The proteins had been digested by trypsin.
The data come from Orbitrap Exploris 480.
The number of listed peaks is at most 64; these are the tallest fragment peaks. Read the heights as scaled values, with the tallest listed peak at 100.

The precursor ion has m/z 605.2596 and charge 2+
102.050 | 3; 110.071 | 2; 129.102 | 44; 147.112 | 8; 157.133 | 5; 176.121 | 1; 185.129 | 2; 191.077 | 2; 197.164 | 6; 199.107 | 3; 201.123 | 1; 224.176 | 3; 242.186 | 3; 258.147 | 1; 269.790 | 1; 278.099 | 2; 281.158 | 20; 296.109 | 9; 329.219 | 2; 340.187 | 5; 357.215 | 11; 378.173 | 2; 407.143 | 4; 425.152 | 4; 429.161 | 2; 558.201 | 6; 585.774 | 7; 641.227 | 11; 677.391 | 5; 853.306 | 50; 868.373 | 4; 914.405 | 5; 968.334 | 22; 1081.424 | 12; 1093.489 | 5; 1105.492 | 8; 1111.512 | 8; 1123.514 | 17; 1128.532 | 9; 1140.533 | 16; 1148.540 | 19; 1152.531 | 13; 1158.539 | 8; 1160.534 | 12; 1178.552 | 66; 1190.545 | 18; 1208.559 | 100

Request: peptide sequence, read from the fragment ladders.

Neutral mass 1208.505 Da (precursor m/z 605.2596, 2+).

y-ion ladder, read starting at the C-terminus, from H2O plus a proton (19.018):
y1 147.112: +128.094 = K
y2 296.109: +148.997 = C(+45.99)
y3 425.152: +129.043 = E
y5 641.227: +216.075 = possibly D + T, or E + S
y7 853.306: +212.079 = possibly D + P
y8 968.334: +115.028 = D
y9 1081.424: +113.090 = L/I
Delta (MH+ - last y): 128.09 = K

b series (read from the N-terminus; start 1.007, a proton):
b2 242.186: +241.179 = possibly K + L/I
b3 357.215: +115.029 = D
b(n) 914.405: +557.190 = a gap of unknown composition
Last b ion to whole peptide (MH+, less water): 277.10 = possibly C(+45.99) + K, or N + Y

Together the steps give KLD<gap 212.079><gap 216.075>EC(+45.99)K, with each open stretch written as its mass. L = Leu or Ile.

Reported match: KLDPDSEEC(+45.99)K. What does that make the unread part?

PD weighs 212.080, for the gap of 212.079.
SE weighs 216.075, for the gap of 216.075.
The peptide's calculated mass is 1208.505 Da.

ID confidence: 99%
Annotated peaks: 147.112 = y_1, 296.109 = y_2, 425.152 = y_3, 641.227 = y_5, 853.306 = y_7, 968.334 = y_8, 1081.424 = y_9, 242.186 = b_2, 357.215 = b_3, 914.405 = b_8, 129.102 = y_1-H2O, 278.099 = y_2-H2O, 407.143 = y_3-H2O, 224.176 = b_2-H2O, 340.187 = b_3-NH3, 329.219 = a_3, 429.161 = internal PDSE, 558.201 = internal PDSEE